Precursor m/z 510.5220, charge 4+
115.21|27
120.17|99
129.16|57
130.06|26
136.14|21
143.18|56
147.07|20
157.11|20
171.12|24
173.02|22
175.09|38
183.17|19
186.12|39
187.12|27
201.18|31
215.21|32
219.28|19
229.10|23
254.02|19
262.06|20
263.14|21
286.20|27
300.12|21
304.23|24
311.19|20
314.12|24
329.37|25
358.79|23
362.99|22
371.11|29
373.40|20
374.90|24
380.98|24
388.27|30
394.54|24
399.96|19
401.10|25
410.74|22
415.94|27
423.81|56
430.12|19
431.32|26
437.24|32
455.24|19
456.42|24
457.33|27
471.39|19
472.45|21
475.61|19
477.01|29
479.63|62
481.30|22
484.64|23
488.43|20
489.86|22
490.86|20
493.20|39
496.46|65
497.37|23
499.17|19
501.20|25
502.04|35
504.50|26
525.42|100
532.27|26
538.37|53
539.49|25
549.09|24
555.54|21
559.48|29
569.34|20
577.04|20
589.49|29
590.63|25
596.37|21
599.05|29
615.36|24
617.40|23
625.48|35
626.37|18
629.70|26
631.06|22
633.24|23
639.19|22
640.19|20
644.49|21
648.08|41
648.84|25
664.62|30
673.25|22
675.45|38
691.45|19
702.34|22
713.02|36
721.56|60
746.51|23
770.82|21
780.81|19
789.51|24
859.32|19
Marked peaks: 525.42: y(9)++, 120.17: imm F, 721.56: y(12)++, 538.37: y(4), 648.08: y(11)++, 186.12: b(2), 675.45: y(5), 175.09: y(1), 201.18: y(3)++, 539.49: y(4) iso1, 746.51: y(6), 859.32: b(8), 499.17: b(5)
ID: GQIEAVFNMGFVAHHLIR - 0.99
Backbone bonds with an ion: 11 of 17
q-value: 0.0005
Residues whose order the peaks leave open: G1-Q2, I3-A5, G10-V12

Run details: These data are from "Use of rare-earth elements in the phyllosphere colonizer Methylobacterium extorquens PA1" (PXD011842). Organism: Methylorubrum extorquens PA1. The sample: strain: PA1; material: bacterial cells. The digesting enzyme was trypsin. Instrument: Orbitrap Fusion; fragmentation: HCD. Fragment m/z values are accurate only to about 0.5.